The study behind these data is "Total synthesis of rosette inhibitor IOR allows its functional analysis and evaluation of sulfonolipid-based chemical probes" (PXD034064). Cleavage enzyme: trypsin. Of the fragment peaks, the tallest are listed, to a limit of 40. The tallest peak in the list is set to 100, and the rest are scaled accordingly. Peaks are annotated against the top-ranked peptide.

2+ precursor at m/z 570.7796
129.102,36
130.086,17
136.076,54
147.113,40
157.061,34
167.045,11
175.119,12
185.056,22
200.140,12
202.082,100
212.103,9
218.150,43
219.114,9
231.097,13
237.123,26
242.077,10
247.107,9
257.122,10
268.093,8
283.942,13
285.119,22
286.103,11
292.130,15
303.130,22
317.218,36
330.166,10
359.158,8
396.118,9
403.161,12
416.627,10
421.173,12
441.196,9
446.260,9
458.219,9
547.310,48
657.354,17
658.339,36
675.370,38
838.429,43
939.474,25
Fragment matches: 147.113 (y1), 218.150 (y2), 317.218 (y3), 446.260 (y4), 547.310 (y5), 675.370 (y6), 838.429 (y7), 939.474 (y8), 202.082 (b2), 303.130 (b3), 129.102 (y1-H2O), 130.086 (y1-NH3), 200.140 (y2-H2O), 657.354 (y6-H2O), 658.339 (y6-NH3), 185.056 (b2-NH3), 285.119 (b3-H2O), 286.103 (b3-NH3), 231.097 (internal-TE), 292.130 (internal-YQ), 330.166 (internal-TEV), 359.158 (internal-QTE), 136.076 (immonium Y)
Peptide candidates:
1) SNTYQTEVAK [99%]
Molecular formula: C48H77N13O19 | Theoretical neutral mass: 1139.5459 Da | Share of listed intensity explained: 76% | Bond coverage: 8 of 9 | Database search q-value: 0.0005 | Source protein: Phosphoenolpyruvate carboxylase (ppc, A0A918Q298) | Residues: 2-11 | Precursor neutral mass: 1139.545 Da | Residues the ladder does not order: S1-N2